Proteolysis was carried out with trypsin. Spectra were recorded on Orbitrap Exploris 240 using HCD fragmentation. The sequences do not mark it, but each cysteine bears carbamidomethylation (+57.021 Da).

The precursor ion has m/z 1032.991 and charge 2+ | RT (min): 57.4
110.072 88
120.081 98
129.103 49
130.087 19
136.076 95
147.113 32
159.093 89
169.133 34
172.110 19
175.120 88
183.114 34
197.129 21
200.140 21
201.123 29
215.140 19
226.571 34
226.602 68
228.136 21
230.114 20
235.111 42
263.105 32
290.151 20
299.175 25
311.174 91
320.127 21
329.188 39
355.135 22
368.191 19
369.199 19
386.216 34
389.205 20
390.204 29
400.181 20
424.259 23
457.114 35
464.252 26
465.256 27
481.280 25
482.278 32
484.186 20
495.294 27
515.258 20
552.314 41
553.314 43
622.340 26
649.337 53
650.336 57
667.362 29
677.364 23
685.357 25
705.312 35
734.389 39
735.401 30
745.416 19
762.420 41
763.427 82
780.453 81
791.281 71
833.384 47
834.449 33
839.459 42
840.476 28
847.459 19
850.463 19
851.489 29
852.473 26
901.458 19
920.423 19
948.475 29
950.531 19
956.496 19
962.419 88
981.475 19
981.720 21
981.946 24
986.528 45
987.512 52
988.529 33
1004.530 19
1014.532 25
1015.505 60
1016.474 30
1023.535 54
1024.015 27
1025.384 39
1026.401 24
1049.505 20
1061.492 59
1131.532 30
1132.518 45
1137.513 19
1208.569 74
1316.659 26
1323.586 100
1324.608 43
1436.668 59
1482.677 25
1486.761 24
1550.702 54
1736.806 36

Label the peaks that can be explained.
175.12  y1+
290.15  y2+
705.31  y6+
833.38  y7+
962.42  y8+
1061.49  y9+
1208.57  y10+
1323.59  y11+
1436.67  y12+
1550.70  y13+
1736.81  y14+
201.12  b2+
329.19  b3+
515.26  b4+
183.11  b2-H2O+
311.17  b3-H2O+
120.08  Imm-F
159.09  Imm-W

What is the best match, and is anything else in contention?
VTQWNLDFVEQSEQADR
Estimated confidence: near certain, 99%

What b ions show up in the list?
b2, b3 and b4.

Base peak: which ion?
m/z 1323.586 represents y11+, namely the last 11 residues (DFVEQSEQADR), charge 1+.

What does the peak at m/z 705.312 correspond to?
m/z: 705.312 | Ion: y6+ | Description: the last 6 residues (SEQADR), charge 1+

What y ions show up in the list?
y1, y2, y6, y7, y8, y9, y10, y11, y12, y13 and y14.